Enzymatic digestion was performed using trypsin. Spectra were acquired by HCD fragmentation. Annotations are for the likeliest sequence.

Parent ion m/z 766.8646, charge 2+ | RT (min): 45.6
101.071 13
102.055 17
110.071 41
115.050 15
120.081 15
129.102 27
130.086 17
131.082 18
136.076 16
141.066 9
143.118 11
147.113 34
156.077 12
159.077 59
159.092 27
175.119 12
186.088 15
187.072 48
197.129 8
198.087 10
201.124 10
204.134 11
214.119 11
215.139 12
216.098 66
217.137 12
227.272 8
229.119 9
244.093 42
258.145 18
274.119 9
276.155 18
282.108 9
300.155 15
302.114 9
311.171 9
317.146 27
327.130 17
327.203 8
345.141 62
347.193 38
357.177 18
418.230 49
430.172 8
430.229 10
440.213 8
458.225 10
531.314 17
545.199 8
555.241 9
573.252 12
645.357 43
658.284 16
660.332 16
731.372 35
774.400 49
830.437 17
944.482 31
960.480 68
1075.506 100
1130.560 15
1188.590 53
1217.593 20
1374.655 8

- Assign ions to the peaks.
  imm E 102.055, internal GG 115.050, y1-H2O 129.102, y1-NH3 130.086, a2 131.082, b2-H2O 141.066, y1 147.113, b2 159.077, imm W 159.092, internal GE 187.072, b3-H2O 198.087, internal LD-CO 201.124, b3 216.098, internal LD 229.119, internal EN 244.093, y2-H2O 258.145, internal DW-CO 274.119, y2 276.155, internal GEL 300.155, internal DW 302.114, a4 317.146, b4-H2O 327.130, b4 345.141, y3 347.193, internal ENL 357.177, y4 418.230, internal WEN 430.172, a5 430.229, b5-H2O 440.213, b5 458.225, y5 531.314, internal DWEN 545.199, b6-H2O 555.241, b6 573.252, y6 645.357, y7 774.400, y8 960.480, y9 1075.506, y10 1188.590, y12 1374.655

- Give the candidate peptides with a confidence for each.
  TGGELDWENLAAEK (99%)

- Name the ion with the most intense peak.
  m/z 1075.506, ion y9, the last 9 residues (DWENLAAEK), charge 1+.